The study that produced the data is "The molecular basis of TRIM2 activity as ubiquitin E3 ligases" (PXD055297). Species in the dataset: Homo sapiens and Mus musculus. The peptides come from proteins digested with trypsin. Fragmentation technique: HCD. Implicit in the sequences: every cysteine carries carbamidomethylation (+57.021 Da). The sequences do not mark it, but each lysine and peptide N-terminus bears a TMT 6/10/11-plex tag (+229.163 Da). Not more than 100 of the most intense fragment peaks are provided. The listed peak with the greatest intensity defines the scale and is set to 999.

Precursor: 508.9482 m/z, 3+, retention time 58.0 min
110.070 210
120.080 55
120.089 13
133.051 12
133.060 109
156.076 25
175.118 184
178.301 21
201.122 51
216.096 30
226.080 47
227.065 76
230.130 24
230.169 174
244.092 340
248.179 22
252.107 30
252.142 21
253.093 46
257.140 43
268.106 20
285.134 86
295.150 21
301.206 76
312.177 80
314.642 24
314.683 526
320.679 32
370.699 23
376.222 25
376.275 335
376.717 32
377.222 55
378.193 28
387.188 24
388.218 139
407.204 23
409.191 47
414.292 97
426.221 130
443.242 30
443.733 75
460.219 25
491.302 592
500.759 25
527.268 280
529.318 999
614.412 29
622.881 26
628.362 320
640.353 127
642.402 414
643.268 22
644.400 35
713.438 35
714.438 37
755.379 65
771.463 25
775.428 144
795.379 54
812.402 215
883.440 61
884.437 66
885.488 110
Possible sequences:
1) ALDLAGDLTNHR, 99%
Modified residues: only the fixed ones
Chemical formula: C62[13C]4H110N19[15N]O21
Share of listed intensity explained: 55%
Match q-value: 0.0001
Species: Mus musculus
Neutral mass: 1523.823 Da
Interpreted peaks: imm H 110.07, y(1) 175.12, int(TN) 216.10, whole tag 230.17, int(AGD) 244.09, int(NH) 252.11, y(2)-NH3 295.15, b(1) 301.21, y(2) 312.18, y(5)²⁺ 320.68, y(6)²⁺ 378.19, int(GDLT) 387.19, y(3)-NH3 409.19, b(2) 414.29, y(3) 426.22, y(4) 527.27, b(3) 529.32, a(4) 614.41, y(5) 640.35, b(4) 642.40, b(5) 713.44, y(6) 755.38, y(7)-NH3 795.38, y(7) 812.40, y(8) 883.44, y(8) M+1 884.44, b(7) 885.49